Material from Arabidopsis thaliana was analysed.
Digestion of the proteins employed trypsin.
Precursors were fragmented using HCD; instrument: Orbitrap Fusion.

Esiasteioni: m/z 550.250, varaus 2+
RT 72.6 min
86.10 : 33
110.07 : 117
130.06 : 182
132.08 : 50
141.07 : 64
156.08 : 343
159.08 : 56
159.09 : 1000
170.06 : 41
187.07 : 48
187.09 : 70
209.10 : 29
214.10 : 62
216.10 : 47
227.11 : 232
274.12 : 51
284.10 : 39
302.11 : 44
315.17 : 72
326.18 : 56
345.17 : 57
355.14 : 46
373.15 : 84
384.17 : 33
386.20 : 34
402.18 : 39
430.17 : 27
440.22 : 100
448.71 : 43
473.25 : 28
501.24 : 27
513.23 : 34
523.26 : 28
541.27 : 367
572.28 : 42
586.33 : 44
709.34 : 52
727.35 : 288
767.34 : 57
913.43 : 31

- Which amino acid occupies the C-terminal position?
  The residue is histidine (H).

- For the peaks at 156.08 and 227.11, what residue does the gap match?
  Observed 71.03, residue mass 71.04, matched to alanine (A).

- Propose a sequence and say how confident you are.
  {"ADWWTNVAH": "99%"}

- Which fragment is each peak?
  110.07 -> imm(H) | 156.08 -> y1 | 159.08 -> a2 | 159.09 -> imm(W) | 187.07 -> b2 | 209.10 -> y2-H2O | 216.10 -> internal TN | 227.11 -> y2 | 274.12 -> internal DW-CO | 302.11 -> internal DW | 315.17 -> internal TNV | 326.18 -> y3 | 355.14 -> b3-H2O | 373.15 -> b3 | 386.20 -> internal TNVA | 402.18 -> internal WTN | 440.22 -> y4 | 448.71 -> y7-NH3++ | 501.24 -> internal WTNV | 523.26 -> y5-H2O | 541.27 -> y5 | 709.34 -> y6-H2O | 727.35 -> y6 | 913.43 -> y7

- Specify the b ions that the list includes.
  b2 and b3.

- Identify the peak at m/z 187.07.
  Peak m/z 187.07 -> b2: the first 2 residues (AD), charge 1+.